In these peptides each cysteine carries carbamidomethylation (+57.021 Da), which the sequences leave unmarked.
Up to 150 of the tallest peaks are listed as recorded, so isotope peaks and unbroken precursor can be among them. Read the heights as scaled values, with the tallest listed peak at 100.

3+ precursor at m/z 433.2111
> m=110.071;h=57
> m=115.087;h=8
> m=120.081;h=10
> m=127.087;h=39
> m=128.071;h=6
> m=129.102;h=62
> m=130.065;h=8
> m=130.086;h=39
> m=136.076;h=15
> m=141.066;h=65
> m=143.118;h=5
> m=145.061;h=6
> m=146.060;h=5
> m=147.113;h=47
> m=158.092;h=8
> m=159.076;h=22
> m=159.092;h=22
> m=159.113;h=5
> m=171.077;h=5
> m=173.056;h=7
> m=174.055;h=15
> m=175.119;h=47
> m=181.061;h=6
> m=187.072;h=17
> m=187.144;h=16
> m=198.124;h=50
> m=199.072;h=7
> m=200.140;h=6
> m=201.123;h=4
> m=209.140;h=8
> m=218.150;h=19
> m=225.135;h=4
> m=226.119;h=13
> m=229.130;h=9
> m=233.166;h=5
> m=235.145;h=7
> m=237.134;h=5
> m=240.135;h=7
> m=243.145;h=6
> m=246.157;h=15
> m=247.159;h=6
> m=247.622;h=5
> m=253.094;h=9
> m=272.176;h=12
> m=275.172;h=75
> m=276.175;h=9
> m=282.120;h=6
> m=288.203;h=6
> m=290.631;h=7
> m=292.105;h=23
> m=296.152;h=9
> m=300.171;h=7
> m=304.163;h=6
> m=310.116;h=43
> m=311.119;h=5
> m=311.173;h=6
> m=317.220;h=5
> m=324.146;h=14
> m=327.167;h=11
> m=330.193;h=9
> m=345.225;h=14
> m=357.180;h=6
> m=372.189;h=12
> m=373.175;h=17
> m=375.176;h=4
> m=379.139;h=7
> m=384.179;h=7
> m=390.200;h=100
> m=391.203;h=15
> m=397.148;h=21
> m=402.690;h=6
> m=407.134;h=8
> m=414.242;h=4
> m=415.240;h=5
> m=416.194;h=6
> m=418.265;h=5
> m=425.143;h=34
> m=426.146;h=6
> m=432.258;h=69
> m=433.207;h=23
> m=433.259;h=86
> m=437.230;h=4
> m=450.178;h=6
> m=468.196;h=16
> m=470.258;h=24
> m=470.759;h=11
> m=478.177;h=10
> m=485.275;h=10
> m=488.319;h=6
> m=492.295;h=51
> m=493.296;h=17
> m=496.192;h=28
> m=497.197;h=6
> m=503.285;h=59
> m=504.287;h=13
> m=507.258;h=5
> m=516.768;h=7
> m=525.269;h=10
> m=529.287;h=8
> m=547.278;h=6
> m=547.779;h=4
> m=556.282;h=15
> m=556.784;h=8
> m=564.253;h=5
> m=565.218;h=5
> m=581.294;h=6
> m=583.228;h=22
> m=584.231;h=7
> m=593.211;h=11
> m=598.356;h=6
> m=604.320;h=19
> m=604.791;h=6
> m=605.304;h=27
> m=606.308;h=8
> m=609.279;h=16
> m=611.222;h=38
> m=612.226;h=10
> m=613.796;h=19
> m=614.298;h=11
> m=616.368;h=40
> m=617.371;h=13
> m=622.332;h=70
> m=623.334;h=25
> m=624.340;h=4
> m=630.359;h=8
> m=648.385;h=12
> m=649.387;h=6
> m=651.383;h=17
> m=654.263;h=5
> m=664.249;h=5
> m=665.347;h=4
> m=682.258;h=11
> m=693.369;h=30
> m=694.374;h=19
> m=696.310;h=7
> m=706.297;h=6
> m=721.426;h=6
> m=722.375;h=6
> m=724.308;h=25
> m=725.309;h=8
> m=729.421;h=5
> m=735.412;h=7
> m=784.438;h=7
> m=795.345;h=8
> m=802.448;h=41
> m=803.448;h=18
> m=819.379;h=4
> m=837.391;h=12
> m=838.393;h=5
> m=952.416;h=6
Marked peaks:
110.071	immonium H
129.102	y1-H2O
130.086	y1-NH3
147.113	y1
159.076	a2
159.092	immonium W
187.072	b2
200.140	y2-H2O
201.123	y2-NH3
218.150	y2
275.172	y3
276.175	y3 13C
300.171	y6-NH3++
310.116	GDH internal
311.119	GDH internal 13C
357.180	LN[+0.9840]GA internal
372.189	y4-H2O
373.175	y4-NH3
390.200	y4
391.203	y4 13C
425.143	DGDH internal
426.146	DGDH internal 13C
437.230	HWI internal
470.258	y8++
470.759	y8++ 13C
496.192	GDHW internal
497.197	GDHW internal 13C
503.285	y5
504.287	y5 13C
547.278	y10-H2O++
547.779	y10-H2O++ 13C
556.282	y10++
556.784	y10++ 13C
604.791	y11-H2O++
613.796	y11++
614.298	y11++ 13C
616.368	y6
617.371	y6 13C
654.263	a6
664.249	b6-H2O
682.258	b6
795.345	b7
802.448	y7
803.448	y7 13C
Suggested sequence: ADGDHWILN[+0.9840]GAK
Estimated probability: 0.99
Modifications: deamidation on N9
Molecular formula: C57H84N16O19
Error: +1.2 ppm
Intensity explained: 41%
Organism: Mycobacterium tuberculosis
Order taken from the database: G3-D4

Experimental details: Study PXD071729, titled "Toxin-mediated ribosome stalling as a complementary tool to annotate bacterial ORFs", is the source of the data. Sample from Mycobacterium tuberculosis H37Rv. The digestion used trypsin. The spectra were recorded on Orbitrap Eclipse.